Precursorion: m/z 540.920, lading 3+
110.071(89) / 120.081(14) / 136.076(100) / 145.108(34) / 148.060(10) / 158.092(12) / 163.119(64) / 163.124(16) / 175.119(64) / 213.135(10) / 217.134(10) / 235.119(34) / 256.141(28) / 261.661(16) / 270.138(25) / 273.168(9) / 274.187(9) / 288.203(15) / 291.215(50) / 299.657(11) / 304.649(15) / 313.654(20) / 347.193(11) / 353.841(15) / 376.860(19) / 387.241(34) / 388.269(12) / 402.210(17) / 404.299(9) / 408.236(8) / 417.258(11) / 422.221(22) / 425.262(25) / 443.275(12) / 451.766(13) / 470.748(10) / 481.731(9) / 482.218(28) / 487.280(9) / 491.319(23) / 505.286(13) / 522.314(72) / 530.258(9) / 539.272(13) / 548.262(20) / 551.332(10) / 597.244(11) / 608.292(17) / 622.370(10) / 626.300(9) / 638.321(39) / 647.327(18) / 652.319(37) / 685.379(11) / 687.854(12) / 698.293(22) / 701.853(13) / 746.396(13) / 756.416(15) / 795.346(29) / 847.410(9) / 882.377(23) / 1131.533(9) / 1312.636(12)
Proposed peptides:
#1 (itraq4)-QEHSISPTDFC(cam)R, probability 0.99
Elemental formula: C65[13C]3H105N20[15N]O23S | Monoisotopic mass: 1619.7484 Da | Bonds covered: 10 of 11 | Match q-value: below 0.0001 | From protein: Mitochondrial Rho GTPase 1 (Rhot1, Q8BG51) | Location: 549-560 | Precursor neutral mass: 1619.738 Da
Labelled peaks:
ion	m/z
Imm-H	110.071
y1	175.119
cleaved tag	145.108
y6	795.346
y3	482.218
b3++	270.138
y7	882.377
y5	698.293
b4++	313.654
b2	402.210
b4-H2O	608.292
b4-H2O++	304.649
Imm-F	120.081
b3	539.272
y1-NH3	158.092
y4	597.244
b4	626.300
b1	273.168

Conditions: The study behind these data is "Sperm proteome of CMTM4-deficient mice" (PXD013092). organism=Mus musculus. Experimental condition: material: sperm; itraq mix: Cmtm4 knockout and wild type. The peptides come from proteins digested with trypsin. Instrument of acquisition: Q Exactive.